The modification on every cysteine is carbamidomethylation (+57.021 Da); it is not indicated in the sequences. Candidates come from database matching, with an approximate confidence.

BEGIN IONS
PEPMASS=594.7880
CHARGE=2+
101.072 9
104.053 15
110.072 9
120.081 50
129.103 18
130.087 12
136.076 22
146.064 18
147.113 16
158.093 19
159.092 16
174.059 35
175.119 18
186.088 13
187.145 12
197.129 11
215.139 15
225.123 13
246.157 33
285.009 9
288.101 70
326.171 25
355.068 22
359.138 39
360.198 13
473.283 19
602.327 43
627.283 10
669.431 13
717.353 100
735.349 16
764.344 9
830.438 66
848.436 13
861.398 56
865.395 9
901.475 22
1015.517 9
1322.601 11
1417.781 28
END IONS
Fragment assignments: 104.053 = Imm-M, 146.064 = a1+, 158.093 = y1-NH3+, 174.059 = b1+, 175.119 = y1+, 186.088 = internal-NA, 246.157 = y2+, 288.101 = b2+, 359.138 = b3+, 360.198 = y3+, 473.283 = y4+, 602.327 = y5+, 717.353 = y6+, 830.438 = y7+, 901.475 = y8+, 1015.517 = y9+
Sequences that fit:
1. [Acetyl]-MNALDELNAR | 99%
Molecular formula: C48H81N15O18S; Calculated mass: 1187.5605 Da; Precursor error: +0.8 ppm; Intensity explained: 56%; Bond coverage: 9 of 9; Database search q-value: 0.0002; Precursor neutral mass: 1187.561 Da

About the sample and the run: The sample under study is from Trypanosoma brucei. Sample details: material: cells; time: bloodstream form. Digested with trypsin. Which instrument? Q Exactive. Where isotope peaks gave a fragment's charge, it was converted to its singly charged m/z.